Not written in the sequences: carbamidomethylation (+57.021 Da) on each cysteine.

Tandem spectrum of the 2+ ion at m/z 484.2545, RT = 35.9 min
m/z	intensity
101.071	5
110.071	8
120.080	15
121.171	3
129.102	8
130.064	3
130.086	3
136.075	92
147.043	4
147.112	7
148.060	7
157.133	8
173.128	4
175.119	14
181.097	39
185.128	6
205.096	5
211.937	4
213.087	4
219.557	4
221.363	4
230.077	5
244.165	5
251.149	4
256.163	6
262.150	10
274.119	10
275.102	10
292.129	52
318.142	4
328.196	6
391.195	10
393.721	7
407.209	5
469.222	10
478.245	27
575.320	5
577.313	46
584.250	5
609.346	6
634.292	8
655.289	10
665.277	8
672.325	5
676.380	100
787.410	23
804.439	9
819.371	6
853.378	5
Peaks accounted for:
175.119  y1
407.209  y3
478.245  y4
577.313  y5
676.380  y6
804.439  y7
292.129  b2
391.195  b3
787.410  y7-NH3
393.721  y7-H2O²⁺
274.119  b2-H2O
275.102  b2-NH3
101.071  imm. Q
136.075  imm. Y
Proposed peptide: YQVVATMR - 99%
PTMs: none
Error: -1.3 ppm
Matched intensity: 63%
Observed mass: 966.494 Da
Order not shown by the fragments: T6-M7

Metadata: Derived from Homo sapiens. Protein cleavage by trypsin. Acquisition instrument: Orbitrap Fusion Lumos.